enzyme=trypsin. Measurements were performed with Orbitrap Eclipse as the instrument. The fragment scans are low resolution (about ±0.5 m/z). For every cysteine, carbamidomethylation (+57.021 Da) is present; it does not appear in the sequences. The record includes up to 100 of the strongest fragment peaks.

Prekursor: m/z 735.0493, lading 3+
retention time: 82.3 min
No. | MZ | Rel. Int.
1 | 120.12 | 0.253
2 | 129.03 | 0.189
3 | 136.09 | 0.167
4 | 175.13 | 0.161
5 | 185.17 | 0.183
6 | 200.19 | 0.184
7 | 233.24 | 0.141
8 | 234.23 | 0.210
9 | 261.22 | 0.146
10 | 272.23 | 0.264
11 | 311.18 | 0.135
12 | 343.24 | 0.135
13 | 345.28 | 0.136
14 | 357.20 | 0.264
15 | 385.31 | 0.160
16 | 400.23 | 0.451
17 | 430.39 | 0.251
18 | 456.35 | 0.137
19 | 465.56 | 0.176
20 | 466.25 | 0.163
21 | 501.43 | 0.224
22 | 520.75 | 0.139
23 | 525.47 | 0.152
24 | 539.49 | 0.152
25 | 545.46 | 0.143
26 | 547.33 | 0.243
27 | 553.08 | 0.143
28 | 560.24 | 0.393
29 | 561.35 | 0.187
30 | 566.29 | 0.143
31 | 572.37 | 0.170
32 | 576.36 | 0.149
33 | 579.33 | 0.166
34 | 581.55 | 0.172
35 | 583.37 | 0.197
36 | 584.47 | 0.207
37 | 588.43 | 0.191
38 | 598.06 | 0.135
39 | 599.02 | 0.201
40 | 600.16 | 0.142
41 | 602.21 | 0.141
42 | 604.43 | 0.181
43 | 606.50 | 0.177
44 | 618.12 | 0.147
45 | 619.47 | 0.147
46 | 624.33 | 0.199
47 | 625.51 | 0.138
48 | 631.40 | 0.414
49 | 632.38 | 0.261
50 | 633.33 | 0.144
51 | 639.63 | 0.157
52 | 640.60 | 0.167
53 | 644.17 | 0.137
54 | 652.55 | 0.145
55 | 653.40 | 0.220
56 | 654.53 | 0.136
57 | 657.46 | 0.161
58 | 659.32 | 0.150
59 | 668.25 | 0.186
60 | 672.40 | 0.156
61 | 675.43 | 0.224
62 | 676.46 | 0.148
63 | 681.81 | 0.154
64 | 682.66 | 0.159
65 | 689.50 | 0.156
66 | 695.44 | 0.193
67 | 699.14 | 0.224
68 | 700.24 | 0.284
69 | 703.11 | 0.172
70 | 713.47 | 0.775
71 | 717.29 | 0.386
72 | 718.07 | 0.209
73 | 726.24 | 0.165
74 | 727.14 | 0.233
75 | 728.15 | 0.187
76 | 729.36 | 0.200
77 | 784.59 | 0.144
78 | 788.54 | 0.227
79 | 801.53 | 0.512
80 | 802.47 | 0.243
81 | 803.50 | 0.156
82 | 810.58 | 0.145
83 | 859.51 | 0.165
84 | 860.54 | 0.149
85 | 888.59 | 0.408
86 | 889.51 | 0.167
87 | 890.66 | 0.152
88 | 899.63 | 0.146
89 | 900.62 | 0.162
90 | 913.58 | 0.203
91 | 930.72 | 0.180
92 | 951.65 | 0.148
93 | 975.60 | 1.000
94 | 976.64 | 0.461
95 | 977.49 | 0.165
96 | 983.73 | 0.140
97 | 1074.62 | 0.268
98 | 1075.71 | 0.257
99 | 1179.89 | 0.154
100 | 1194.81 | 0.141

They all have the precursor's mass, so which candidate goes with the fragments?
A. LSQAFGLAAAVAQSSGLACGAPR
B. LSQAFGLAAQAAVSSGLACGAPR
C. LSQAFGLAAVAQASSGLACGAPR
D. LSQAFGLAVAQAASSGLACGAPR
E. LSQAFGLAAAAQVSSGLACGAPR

E: LSQAFGLAAAAQVSSGLACGAPR.

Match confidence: 0.99
Fragment annotation: y(10) at 975.60, y(8) at 801.53, y(10) iso1 at 976.64, y(4) or b(4) at 400.23, y(6) at 631.40, y(9) at 888.59, y(5) at 560.24, b(7) at 717.29, y(11) at 1074.62, y(2) at 272.23, imm. F at 120.12, y(8) iso1 at 802.47, b(5) at 547.33, b(8) at 788.54, b(11)^2 at 501.43, b(10)-17 at 913.58, parent-18^3 at 729.36, y(5) iso1 at 561.35, b(6) at 604.43, y(9) iso1 at 889.51, b(9) at 859.51, y(1) at 175.13, y(12)^2 at 602.21, y(3) at 343.24